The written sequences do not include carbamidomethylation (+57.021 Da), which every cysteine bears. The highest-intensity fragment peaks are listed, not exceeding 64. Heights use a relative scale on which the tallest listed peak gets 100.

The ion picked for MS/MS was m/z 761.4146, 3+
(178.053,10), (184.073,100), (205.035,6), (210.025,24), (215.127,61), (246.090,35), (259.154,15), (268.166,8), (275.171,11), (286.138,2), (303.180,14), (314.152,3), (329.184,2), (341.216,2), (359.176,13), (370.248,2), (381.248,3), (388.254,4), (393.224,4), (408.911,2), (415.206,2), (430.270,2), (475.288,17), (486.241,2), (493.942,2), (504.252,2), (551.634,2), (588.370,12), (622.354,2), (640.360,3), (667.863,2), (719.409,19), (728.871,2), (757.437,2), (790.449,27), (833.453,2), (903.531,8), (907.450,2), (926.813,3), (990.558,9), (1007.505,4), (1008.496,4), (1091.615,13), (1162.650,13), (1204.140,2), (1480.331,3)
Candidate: MNIFFSPLGIATSLAMLSLGAK
ID confidence: 99%
Other candidates: none
Mods: none | Formula: C105H172N24O28S2 | Calculated monoisotopic mass: 2281.2214 Da | Error: +0.2 ppm | Explained intensity: 41% | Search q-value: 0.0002 | Protein: Alpha-1-antitrypsin homolog (LOC106608112, A0A1S3SAE4) | Position in protein: 82-103 | Taxon: Salmo salar | Peptide ends: one end was not made by the enzyme
Marked peaks: {"b2": 246.090, "internal-PLG": 268.166, "y3": 275.171, "internal-SLGA": 329.184, "b3": 359.176, "internal-PLGI": 381.248, "y4": 388.254, "y5": 475.288, "y6": 588.370, "y7": 719.409, "y8": 790.449, "y9": 903.531, "y10": 990.558, "b9": 1007.505, "y11": 1091.615, "y12": 1162.650}

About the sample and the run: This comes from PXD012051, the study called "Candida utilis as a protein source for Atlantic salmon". Organism(s): Salmo salar. Recorded for this sample: material: blood plasma. Proteolysis was carried out with trypsin. MS used: Q Exactive.